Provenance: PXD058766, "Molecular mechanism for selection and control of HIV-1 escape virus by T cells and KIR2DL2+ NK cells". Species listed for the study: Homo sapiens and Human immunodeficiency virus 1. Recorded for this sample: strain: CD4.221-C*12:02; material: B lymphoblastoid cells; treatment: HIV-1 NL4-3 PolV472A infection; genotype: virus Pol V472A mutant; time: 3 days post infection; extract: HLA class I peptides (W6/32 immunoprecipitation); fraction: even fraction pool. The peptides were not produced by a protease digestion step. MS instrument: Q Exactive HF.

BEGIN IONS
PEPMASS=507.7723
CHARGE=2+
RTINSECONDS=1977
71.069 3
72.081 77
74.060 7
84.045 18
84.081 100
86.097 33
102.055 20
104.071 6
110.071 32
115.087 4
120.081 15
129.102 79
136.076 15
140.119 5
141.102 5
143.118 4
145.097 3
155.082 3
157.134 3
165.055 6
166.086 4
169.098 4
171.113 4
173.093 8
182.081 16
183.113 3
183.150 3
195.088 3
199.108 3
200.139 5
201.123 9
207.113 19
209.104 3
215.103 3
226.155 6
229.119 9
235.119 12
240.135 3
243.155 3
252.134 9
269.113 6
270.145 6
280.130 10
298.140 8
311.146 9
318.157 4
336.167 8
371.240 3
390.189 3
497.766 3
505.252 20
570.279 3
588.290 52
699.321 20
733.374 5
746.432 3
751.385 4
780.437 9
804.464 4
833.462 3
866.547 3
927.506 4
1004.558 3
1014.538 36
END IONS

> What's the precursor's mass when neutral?
With 1.00728 as the proton mass, (m/z − 1.00728) × 2 = 1013.530 Da.

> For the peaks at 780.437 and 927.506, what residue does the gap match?
The spacing of 147.069 matches phenylalanine (F), whose residue mass is 147.068.

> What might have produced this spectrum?
SFKRVGASY
P(correct): 95%

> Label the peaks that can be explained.
72.081,V immonium
84.081,K-NH3 immonium
120.081,F immonium
136.076,Y immonium
182.081,y1
207.113,a2
269.113,y2
746.432,b7
780.437,y7
833.462,b8
927.506,y8
1014.538,prec